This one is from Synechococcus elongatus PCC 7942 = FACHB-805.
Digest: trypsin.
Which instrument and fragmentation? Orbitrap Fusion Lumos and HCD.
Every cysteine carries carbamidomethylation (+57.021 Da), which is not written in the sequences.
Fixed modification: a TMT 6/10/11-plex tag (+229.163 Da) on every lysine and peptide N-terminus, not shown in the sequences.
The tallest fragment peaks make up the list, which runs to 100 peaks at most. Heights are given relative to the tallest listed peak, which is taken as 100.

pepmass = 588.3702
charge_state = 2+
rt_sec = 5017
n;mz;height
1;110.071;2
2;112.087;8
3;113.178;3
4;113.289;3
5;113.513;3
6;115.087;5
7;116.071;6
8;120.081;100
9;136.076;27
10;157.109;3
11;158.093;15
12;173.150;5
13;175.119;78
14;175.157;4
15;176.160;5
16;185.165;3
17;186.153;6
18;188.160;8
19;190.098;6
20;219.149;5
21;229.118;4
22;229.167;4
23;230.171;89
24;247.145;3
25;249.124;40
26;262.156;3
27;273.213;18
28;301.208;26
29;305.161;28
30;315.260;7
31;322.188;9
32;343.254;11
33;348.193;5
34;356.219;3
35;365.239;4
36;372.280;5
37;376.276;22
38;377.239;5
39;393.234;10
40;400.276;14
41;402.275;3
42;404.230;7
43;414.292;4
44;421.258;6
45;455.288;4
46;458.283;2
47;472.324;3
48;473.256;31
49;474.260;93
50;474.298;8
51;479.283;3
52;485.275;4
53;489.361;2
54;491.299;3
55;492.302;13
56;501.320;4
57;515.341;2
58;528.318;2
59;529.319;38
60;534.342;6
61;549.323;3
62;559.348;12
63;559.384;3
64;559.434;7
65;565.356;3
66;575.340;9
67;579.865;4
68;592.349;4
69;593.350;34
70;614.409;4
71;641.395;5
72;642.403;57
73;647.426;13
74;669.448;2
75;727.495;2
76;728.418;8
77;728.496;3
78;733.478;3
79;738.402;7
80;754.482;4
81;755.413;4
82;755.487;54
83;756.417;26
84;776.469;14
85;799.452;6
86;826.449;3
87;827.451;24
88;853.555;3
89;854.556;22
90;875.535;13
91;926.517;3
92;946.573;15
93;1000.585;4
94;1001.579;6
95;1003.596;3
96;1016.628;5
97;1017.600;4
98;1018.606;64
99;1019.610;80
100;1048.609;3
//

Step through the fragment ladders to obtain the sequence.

Precursor (2+) at m/z 588.3702: neutral mass 1174.726 Da.

y ladder, read from the C-terminal end, beginning with water plus a proton (19.018):
y1 175.119: +156.101 = R
y2 322.188: +147.069 = F
y3 421.258: +99.070 = V
y4 534.342: +113.084 = L/I
y5 647.426: +113.084 = L/I
y6 776.469: +129.043 = E
y7 875.535: +99.066 = V
Delta (MH+ - last y): 300.20 = A with the terminal +229.16

Reading the b ions from the N-terminus, with a proton (1.007) as the start:
b1 301.208: +300.201 = A with the terminal +229.16
b2 400.276: +99.068 = V
b3 529.319: +129.043 = E
b4 642.403: +113.084 = L/I
b5 755.487: +113.084 = L/I
b6 854.556: +99.069 = V
Last b ion to whole peptide (MH+, less water): 303.17 = a gap consistent with F + R

The spectrum matches AVELLVFR, whose calculated mass is 1174.728 Da. These steps cannot tell L from I.

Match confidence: 99%
What each peak is:
  112.087 R-NH3 immonium
  120.081 F immonium
  157.109 y1-H2O+
  158.093 y1-NH3+
  175.119 y1+
  230.171 intact tag
  273.213 a1+
  301.208 b1+
  305.161 y2-NH3+
  322.188 y2+
  356.219 internal ELL
  372.280 a2+
  400.276 b2+
  404.230 y3-NH3+
  421.258 y3+
  455.288 internal VELL
  501.320 a3+
  529.319 b3+
  534.342 y4+
  614.409 a4+
  642.403 b4+
  647.426 y5+
  727.495 a5+
  755.487 b5+
  776.469 y6+
  854.556 b6+
  875.535 y7+